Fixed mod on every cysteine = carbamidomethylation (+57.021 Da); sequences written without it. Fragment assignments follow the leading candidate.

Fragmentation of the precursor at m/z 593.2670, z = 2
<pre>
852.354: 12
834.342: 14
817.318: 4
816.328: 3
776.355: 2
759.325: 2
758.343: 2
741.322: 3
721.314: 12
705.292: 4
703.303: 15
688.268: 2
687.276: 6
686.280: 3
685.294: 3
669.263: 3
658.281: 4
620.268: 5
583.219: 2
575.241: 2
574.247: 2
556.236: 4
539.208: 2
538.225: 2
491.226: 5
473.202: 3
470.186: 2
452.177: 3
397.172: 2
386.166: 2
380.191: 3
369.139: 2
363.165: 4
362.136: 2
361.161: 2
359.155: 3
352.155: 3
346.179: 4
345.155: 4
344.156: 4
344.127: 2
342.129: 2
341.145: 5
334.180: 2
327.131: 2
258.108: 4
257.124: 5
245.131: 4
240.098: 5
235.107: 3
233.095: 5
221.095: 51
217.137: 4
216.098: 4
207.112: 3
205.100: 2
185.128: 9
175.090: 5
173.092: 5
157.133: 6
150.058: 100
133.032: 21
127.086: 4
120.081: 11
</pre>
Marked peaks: y1 = 150.058 | y2 = 221.095 | y3 = 334.180 | b2 = 235.107 | b3 = 363.165 | b4 = 491.226 | b5 = 620.268 | b6 = 721.314 | b7 = 852.354 | b3-H2O = 345.155 | b6-H2O = 703.303 | b7-H2O = 834.342 | a2 = 207.112 | internal-LA-CO = 157.133 | internal-LA = 185.128 | internal-TM-CO = 205.100 | internal-SQ = 216.098 | internal-ML-CO = 217.137 | internal-TM = 233.095 | internal-QE-H2O = 240.098 | internal-ML = 245.131 | internal-QQ = 257.124 | internal-QE = 258.108 | internal-QET-H2O = 341.145 | internal-ETM-H2O = 344.127 | internal-SQQ = 344.156 | internal-TML = 346.179 | internal-QET = 359.155 | internal-ETM = 362.136 | internal-QQE = 386.166 | Imm-F = 120.081
Best candidate: FSQQETMLAM (very strong)
Chemical formula: C50H80N12O17S2 | Calculated monoisotopic mass: 1184.5206 Da | Precursor error: -1.0 ppm | Explained intensity: 73% | Cleavages seen: 8 of 9 | Measured neutral mass: 1184.519 Da | Peptide ends: one end was not made by the enzyme

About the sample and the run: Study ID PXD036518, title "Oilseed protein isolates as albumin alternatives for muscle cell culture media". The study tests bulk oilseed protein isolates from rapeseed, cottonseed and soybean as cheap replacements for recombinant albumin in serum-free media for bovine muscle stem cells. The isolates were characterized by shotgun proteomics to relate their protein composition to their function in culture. Conditions of this sample: organism: Brassica napus; material: rapeseed protein isolate; extract: alkaline extraction, acid precipitation, soluble at pH 7.2, ultrafiltration 3 kDa. Digestion: trypsin. The measurements used Orbitrap Exploris 480 as the mass spectrometer and HCD for fragmentation.